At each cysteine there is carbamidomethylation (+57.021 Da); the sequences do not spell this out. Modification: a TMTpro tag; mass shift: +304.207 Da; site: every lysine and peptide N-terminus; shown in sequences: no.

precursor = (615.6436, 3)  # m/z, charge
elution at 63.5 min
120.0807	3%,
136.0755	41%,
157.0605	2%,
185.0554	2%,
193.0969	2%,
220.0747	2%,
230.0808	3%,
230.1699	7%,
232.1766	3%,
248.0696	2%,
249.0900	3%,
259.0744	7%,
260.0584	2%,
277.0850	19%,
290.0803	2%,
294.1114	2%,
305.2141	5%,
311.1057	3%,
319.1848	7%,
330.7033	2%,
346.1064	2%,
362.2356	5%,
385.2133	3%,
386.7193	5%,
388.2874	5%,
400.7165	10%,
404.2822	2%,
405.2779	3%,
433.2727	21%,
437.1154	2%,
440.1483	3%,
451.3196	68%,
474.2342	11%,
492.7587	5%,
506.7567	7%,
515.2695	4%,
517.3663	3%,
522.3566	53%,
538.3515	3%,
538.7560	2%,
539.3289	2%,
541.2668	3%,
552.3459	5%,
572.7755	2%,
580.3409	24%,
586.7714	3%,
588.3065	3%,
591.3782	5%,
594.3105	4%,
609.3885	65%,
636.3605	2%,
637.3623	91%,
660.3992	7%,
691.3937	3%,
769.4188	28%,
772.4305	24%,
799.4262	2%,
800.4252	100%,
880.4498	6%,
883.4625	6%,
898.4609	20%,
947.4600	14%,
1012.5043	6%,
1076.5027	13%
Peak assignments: 451.3196 [y_1 +K]; 522.3566 [y_2 +A]; 609.3885 [y_3 +S]; 769.4188 [y_4 +C]; 385.2133 [y_4++]; 898.4609 [y_5 +E]; 362.2356 [b_1 +G]; 433.2727 [b_2 +A]; 580.3409 [b_3 +F]; 637.3623 [b_4 +G]; 800.4252 [b_5 +Y]; 947.4600 [b_6 +M[Oxidation]]; 1076.5027 [b_7 +E]; 591.3782 [y_3-H2O]; 880.4498 [y_5-H2O]; 883.4625 [b_6-CH4SO]; 1012.5043 [b_7-CH4SO]; 405.2779 [a_2]; 552.3459 [a_3]; 772.4305 [a_5]; 594.3105 [parent-CH4SO+++]; 220.0747 [int CS-CO]; 248.0696 [int CS]; 249.0900 [int M[Oxidation]E-CO]; 259.0744 [int M[Oxidation]E-H2O]; 277.0850 [int M[Oxidation]E]; 290.0803 [int EC]; 311.1057 [int YM[Oxidation]]; 437.1154 [int M[Oxidation]EC]; 440.1483 [int YM[Oxidation]E]; 120.0807 [immonium F]; 136.0755 [immonium Y]; 305.2141 [intact tag]
Top candidate: GAFGYM[Oxidation]ECSAK
Est. probability: 99%
PTMs: oxidation on M6 | Monoisotopic mass: 1843.9094 Da | Mass error: -0.2 ppm | Intensity explained: 84% | Bonds covered: 10 of 10 | Residues the ladder does not order: none

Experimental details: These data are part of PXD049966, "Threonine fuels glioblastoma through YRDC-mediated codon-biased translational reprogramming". Organism(s): Homo sapiens. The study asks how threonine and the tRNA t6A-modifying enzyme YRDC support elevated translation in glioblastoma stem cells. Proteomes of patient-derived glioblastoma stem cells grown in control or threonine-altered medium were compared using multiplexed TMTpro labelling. Sample conditions: strain: GSC456; material: glioblastoma stem cells; health: glioblastoma; fraction: 04. Digested with trypsin. These are HCD spectra acquired on Orbitrap Fusion Lumos.